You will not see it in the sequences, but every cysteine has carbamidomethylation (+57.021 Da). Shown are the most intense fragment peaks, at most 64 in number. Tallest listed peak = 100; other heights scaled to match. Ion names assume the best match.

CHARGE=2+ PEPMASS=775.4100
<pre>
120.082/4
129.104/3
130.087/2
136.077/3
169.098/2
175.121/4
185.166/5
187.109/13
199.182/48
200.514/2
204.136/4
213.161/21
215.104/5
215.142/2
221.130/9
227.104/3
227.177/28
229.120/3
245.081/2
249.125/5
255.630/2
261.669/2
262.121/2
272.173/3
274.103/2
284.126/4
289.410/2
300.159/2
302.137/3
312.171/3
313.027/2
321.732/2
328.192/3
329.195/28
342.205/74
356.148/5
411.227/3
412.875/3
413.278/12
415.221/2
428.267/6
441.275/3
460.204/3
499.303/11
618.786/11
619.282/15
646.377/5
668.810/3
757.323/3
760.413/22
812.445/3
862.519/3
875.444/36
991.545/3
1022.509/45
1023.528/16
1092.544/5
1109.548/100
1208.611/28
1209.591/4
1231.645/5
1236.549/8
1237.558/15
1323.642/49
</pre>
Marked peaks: 175.121 (y1 +R), 272.173 (y2 +P), 329.195 (y3 +G), 428.267 (y4 +V), 499.303 (y5 +A), 646.377 (y6 +F), 760.413 (y7 +N), 875.444 (y8 +D), 1022.509 (y9 +F), 1109.548 (y10 +S), 1208.611 (y11 +V), 1323.642 (y12 +D), 227.177 (b2 +LL), 342.205 (b3 +D), 441.275 (b4 +V), 312.171 (y3-NH3), 199.182 (a2), 413.278 (a4), 169.098 (internal VS-H2O), 187.109 (internal VS), 215.104 (internal DV), 229.120 (internal LD), 262.121 (internal NF), 284.126 (internal DVS-H2O), 302.137 (internal DVS), 328.192 (internal LDV), 415.221 (internal LDVS), 120.082 (immonium F)
Sequence: LLDVSFDNFAVGPR
Estimated probability: 0.99
Modified residues: none
Chemical formula: C71H108N18O21
Calculated mass: 1548.7936 Da
Precursor error: +7.6 ppm
Explained intensity: 75%
Bonds covered: 12 of 13
Residues whose order the peaks leave open: none

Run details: Species of origin: Homo sapiens. Fragmentation | HCD.